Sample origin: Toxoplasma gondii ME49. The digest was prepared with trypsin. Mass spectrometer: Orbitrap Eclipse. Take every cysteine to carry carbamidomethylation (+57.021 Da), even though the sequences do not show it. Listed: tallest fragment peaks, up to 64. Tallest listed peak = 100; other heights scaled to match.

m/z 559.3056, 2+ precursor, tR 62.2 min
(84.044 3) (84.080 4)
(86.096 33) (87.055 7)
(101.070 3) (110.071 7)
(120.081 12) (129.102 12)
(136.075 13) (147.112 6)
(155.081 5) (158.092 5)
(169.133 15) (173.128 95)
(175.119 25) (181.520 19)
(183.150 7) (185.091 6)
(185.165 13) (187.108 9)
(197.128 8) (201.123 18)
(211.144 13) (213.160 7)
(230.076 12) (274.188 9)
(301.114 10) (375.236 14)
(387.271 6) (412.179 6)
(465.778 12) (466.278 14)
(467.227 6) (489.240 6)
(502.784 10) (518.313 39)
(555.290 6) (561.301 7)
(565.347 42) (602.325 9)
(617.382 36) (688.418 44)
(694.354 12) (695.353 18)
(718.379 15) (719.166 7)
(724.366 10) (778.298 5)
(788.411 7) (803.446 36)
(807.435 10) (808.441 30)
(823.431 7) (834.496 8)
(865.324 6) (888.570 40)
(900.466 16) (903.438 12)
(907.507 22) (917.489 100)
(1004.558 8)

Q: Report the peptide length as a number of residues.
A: Residues: 10.

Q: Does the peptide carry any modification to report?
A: Negative.

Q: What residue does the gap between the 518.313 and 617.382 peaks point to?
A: Spacing 99.069 -> valine (V), residue mass 99.068.

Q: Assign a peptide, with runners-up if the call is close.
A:
1) SLNDAVMIVR, 99%

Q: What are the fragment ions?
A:
175.119: y1
274.188: y2
387.271: y3
518.313: y4
617.382: y5
688.418: y6
803.446: y7
917.489: y8
201.123: b2
158.092: y1-NH3
900.466: y8-NH3
412.179: b4-H2O
173.128: a2
185.165: int IV-CO
213.160: int IV
230.076: int ND
301.114: int NDA
86.096: imm. L/I
87.055: imm. N

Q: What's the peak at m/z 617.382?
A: The peak at m/z 617.382 comes from y5, that is, the last 5 residues (VMIVR), charge 1+.